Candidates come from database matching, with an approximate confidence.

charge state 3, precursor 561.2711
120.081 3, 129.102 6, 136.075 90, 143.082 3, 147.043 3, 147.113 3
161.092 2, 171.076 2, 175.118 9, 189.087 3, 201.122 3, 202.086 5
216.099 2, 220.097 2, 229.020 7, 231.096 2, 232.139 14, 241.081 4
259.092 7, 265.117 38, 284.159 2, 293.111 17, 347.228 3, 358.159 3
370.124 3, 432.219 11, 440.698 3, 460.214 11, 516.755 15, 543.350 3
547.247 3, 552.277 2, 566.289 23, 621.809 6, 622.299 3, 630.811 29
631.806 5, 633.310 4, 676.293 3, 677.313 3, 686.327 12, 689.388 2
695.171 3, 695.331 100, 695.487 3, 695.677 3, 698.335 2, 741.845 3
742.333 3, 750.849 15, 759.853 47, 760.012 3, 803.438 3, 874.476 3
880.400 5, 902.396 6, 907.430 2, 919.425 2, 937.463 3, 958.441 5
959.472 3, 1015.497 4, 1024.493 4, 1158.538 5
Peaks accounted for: [(175.118, "y1+"), (689.388, "y6+"), (803.438, "y7+"), (874.476, "y8+"), (633.310, "y11++"), (189.087, "b2+"), (171.076, "b2-H2O+"), (161.092, "a2+"), (120.081, "Imm-F")]
Potential peptides:
1. STVEDFEANTSPTKR [fairly high, 90%]
PTMs: none | Elemental formula: C70H112N20O28 | Precursor error: -2.4 ppm | Share of listed intensity explained: 5% | Backbone bonds with an ion: 6 of 14 | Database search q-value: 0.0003 | Order taken from the database: S1-T2, V3-E4, D5-E7, T10-K14
Another precursor seems to contribute: YEEEVLSREDAEGR, 3+, precursor 561.26. Ions: y2+ 232.139, b2+ 293.111, y4+ 432.219, y5+ 547.247, y6+ 676.293, y8+ 919.425

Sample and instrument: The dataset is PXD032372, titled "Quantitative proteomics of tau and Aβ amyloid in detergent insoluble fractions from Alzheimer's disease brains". The sample was prepared from Homo sapiens. The sample: material: frontal cortex; clinical group: Alzheimer's disease. enzyme=trypsin. Spectra from Orbitrap Eclipse, fragmentation method HCD.